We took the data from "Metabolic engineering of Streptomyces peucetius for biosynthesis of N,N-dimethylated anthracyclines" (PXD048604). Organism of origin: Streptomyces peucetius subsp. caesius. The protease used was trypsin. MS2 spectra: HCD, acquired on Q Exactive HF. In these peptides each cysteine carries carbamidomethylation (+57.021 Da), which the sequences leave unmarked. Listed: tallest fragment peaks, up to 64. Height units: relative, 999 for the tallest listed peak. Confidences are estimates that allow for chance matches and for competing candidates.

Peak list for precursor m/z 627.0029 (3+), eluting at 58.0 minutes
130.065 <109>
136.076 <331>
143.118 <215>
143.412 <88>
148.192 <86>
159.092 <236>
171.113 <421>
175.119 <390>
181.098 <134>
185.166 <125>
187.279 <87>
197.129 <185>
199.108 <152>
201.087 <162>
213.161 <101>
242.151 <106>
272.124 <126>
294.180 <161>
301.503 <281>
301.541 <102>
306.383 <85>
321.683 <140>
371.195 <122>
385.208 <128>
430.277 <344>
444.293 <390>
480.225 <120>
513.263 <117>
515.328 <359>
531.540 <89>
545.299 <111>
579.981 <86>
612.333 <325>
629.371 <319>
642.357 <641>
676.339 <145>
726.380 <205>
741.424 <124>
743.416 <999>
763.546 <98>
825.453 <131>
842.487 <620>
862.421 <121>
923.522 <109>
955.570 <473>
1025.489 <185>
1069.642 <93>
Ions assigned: y6 (642.357), b2 (171.113), y1 (175.119), y4 (430.277), imm Y (136.076), imm W (159.092), a2 (143.118), b9 (1025.489), b7 (676.339), y6²⁺ (321.683), int(DGV) (272.124), y7 (741.424), b8 (862.421), b5 (480.225), y5 (545.299)
Peptide: VAHGDPVWYLVPDGVVR [99%]
Modifications: none
Theoretical neutral mass: 1877.9788 Da
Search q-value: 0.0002
Measured neutral mass: 1877.987 Da
Stretches of unproven order: V1-A2, H3-D5, P6-V7, G14-V16
Probable co-eluting peptide: VAAELGAPTILVNNAGVLR [z=3] - b3 (242.151), b4 (371.195), y4 (444.293), y5 (515.328), b7 (612.333), y6 (629.371), y7 (743.416), y8 (842.487), b10 (923.522), y9 (955.570)